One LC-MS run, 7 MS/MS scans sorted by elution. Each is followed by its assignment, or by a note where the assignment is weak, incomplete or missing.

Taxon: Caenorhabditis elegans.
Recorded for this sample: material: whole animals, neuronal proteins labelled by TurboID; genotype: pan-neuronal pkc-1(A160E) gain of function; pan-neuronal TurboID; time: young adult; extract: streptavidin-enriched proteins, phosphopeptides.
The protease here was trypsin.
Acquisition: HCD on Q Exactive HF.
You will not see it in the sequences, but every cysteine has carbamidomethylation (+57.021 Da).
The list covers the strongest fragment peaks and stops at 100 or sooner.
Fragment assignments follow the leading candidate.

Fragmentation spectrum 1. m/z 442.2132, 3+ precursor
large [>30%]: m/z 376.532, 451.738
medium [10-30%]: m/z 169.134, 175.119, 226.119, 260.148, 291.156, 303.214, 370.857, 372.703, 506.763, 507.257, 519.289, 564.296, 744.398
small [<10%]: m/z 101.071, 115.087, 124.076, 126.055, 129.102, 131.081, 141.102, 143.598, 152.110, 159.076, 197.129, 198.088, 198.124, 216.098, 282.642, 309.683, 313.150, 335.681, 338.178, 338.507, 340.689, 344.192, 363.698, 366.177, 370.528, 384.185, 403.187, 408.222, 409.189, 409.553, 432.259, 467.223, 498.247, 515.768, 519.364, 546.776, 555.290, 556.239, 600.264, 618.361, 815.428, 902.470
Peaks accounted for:
mz,ion
175.119,y1 +R
303.214,y2 +K
152.110,y2(2+)
432.259,y3 +E
519.289,y4 +S
260.148,y4(2+)
618.361,y5 +V
309.683,y5(2+)
409.189,y11(3+)
197.129,b2 +VP
143.598,y2-17(2+)
344.192,y6-98(2+)
744.398,y7-98
372.703,y7-98(2+)
408.222,y8-98(2+)
902.470,y9-98
451.738,y9-98(2+)
515.768,y10-98(2+)
556.239,y10-17(2+)
564.296,y11-98(2+)
169.134,a2
409.553,precursor-98(3+)
198.088,internal SAG-18
216.098,internal SAG
313.150,internal PQS
101.071,Q immonium
Potential peptides:
- VPQSAGS(ph)VSEKR - firm, 99%

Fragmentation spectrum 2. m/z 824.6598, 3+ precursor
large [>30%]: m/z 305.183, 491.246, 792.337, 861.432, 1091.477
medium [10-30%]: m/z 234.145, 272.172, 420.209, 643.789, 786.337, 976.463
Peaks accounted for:
mz,ion
234.145,y2 +SK
305.183,y3 +A
420.209,y4 +D
491.246,y5 +A
861.432,y9
976.463,y10 +D
1091.477,y11 +D
Potential peptides:
- KEKSDS(ph)DSDDGHDDAALDADASK - speculative, 30%
- KEKS(ph)DSDSDDGHDDAALDADASK - speculative, 30%
- KEKSDSDS(ph)DDGHDDAALDADASK - speculative, 30%

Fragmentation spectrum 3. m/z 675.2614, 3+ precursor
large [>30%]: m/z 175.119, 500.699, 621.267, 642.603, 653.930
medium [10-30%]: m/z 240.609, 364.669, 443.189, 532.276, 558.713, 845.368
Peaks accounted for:
mz,ion
175.119,y1 +R
532.276,y4 +ELD
240.609,b3(2+) +RRS(ph)
443.189,b6(2+) +EFE
500.699,b7(2+) +D
845.368,y7-64
642.603,precursor-98(3+)
653.930,precursor-64(3+)
Potential peptides:
- RRS(ph)EFEDDM(ox)DDELDR - good, 90%

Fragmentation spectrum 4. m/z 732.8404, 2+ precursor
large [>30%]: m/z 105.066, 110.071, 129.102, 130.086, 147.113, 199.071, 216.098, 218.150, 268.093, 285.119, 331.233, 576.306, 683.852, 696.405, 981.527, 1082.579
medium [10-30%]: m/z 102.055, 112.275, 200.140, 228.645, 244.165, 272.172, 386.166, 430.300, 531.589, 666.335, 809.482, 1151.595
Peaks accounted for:
mz,ion
147.113,y1 +K
218.150,y2 +A
331.233,y3 +I
430.300,y4 +V
696.405,y6 +HE
809.482,y7 +I
981.527,y9 +GD
1082.579,y10 +T
216.098,b2 +SQ
129.102,y1-18
130.086,y1-17
200.140,y2-18
1151.595,y11-98
576.306,y11-98(2+)
199.071,b2-17
285.119,b3-98
386.166,b4-98
683.852,precursor-98(2+)
102.055,E immonium
110.071,H immonium
Potential peptides:
- SQS(ph)TGDIHEVIAK - firm, 98%

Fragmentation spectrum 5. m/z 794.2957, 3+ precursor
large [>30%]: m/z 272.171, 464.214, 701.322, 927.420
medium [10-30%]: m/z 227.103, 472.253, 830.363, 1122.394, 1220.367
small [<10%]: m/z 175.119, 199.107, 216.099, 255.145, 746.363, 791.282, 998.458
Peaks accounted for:
mz,ion
175.119,y1 +R
272.171,y2 +P
472.253,y4 +AE
701.322,y7 +GGD
830.363,y8 +E
927.420,y9 +P
464.214,y9(2+)
998.458,y10 +A
216.099,b2 +SQ
1220.367,b10
255.145,y2-17
791.282,b7-98
1122.394,b10-98
199.107,internal PE-28
227.103,internal PE
Potential peptides:
- SQFS(ph)DDETDDYAPEGGDAEPR - fair, 70%
- SQFSDDET(ph)DDYAPEGGDAEPR - speculative, 15%
- S(ph)QFSDDETDDYAPEGGDAEPR - speculative, 10%

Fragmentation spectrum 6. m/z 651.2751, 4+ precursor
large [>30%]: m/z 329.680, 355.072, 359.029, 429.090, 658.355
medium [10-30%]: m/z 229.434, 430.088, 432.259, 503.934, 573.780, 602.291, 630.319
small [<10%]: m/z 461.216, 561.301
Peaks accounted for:
mz,ion
432.259,y3 +KER
561.301,y4 +E
658.355,y5 +P
329.680,y5(2+)
573.780,y9(2+)
630.319,y10(2+) +I
503.934,y12(3+) +IH
Potential peptides:
- S(ph)ERT(ph)PCSDIHIPYNNPEKER - speculative, 35%
- SERT(ph)PCS(ph)DIHIPYNNPEKER - speculative, 30%
- S(ph)ERTPCS(ph)DIHIPYNNPEKER - speculative, 15%

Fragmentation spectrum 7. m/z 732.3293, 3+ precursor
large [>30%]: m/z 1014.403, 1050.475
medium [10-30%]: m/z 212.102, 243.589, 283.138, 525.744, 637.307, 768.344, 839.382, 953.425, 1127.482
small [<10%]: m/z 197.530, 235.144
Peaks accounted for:
mz,ion
637.307,y5
768.344,y6 +M
839.382,y7 +A
953.425,y8 +N
1050.475,y9 +P
525.744,y9(2+)
1014.403,b11-18
1127.482,b12-18
212.102,internal PN
283.138,internal PNA
Potential peptides:
- AGSGHSGS(ph)PITIPNAMSNNFR - fair, 65%
- AGSGHS(ph)GSPITIPNAMSNNFR - speculative, 15%
- AGS(ph)GHSGSPITIPNAMSNNFR - speculative, 10%